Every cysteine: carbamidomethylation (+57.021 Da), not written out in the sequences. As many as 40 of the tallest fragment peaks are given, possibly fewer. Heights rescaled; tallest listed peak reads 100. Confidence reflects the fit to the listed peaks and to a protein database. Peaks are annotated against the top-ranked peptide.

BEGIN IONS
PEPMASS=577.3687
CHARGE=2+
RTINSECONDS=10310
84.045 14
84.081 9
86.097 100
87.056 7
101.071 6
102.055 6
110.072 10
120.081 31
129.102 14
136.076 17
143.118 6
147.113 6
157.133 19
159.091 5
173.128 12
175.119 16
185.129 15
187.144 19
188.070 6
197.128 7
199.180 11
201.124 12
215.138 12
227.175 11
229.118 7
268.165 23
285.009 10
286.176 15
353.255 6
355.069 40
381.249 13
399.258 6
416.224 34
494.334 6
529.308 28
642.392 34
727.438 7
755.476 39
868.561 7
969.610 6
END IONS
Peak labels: y1 (175.119), y4 (416.224), y5 (529.308), y6 (642.392), y7 (755.476), y8 (868.561), y9 (969.610), b2 (185.129), b3 (286.176), b4 (399.258), b3-H2O (268.165), b4-H2O (381.249), b5-H2O (494.334), a2 (157.133), int(LT-CO) (187.144), int(LT-H2O) (197.128), int(IL-CO) (199.180), int(LT) (215.138), int(IL) (227.175), immonium L/I (86.097)
Candidate: ALTILLLPGSR
Chance of being right: 99%
Not ruled out: none in contention
Modified residues: none | Monoisotopic mass: 1152.7230 Da | Error: -0.2 ppm | Intensity explained: 65% | Backbone bonds with an ion: 7 of 10 | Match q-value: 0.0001 | Precursor neutral mass: 1152.723 Da | Order not fixed by the main ion series: A1-L2, P8-S10

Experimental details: Sample conditions: organism: cyanobacterial consortium (Candidatus Phormidium alkaliphilum with heterotrophic bacteria); material: cell pellet; treatment: 13C-bicarbonate (2% 13C); setting: stirred photobioreactor, 16:8 h light:dark. Peptides were produced with trypsin as the protease. Spectra were acquired by HCD fragmentation; the instrument was Q Exactive.